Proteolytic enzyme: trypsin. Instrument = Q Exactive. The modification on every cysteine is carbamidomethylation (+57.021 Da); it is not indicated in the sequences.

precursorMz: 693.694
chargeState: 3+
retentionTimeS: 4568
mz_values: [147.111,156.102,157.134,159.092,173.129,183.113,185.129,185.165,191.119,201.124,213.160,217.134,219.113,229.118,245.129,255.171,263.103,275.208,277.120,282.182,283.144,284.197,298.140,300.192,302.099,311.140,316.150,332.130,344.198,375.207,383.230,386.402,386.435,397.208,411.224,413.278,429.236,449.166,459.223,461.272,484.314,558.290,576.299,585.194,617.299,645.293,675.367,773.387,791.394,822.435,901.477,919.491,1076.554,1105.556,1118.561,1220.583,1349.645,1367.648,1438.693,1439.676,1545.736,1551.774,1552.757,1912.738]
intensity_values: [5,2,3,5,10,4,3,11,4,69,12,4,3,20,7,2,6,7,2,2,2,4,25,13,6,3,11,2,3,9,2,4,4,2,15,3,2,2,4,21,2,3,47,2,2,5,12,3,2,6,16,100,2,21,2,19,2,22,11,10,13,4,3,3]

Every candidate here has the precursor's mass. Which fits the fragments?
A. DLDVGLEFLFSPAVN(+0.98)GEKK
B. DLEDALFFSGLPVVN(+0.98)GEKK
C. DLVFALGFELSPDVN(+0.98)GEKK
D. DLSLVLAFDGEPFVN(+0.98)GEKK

DLSLVLAFDGEPFVN(+0.98)GEKK, listed as D.

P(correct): 99%
Fragment matches: 147.111 is y(1), 157.134 is LA-28 internal, 185.129 is LA internal, 185.165 is LV-28 internal, 191.119 is AF-28 internal, 201.124 is a(2), 213.160 is LV internal, 217.134 is PF-28 internal, 219.113 is AF internal, 229.118 is b(2), 245.129 is PF internal, 263.103 is FD internal, 275.208 is y(2), 282.182 is SLV-18 internal, 284.197 is VLA internal, 298.140 is b(3)-18, 300.192 is SLV internal, 302.099 is DGE internal, 316.150 is b(3), 344.198 is PFV internal, 411.224 is b(4)-18, 413.278 is LSLV internal, 429.236 is b(4), 449.166 is FDGE internal, 459.223 is PFVN(+0.98) internal, 461.272 is y(4), 558.290 is y(5)-18, 576.299 is y(5), 645.293 is PFVN(+0.98)GE internal, 675.367 is y(6), 822.435 is y(7), 901.477 is y(8)-18, 919.491 is y(8), 1105.556 is y(10), 1220.583 is y(11), 1349.645 is y(12)-18, 1367.648 is y(12), 1438.693 is y(13), 1551.774 is y(14)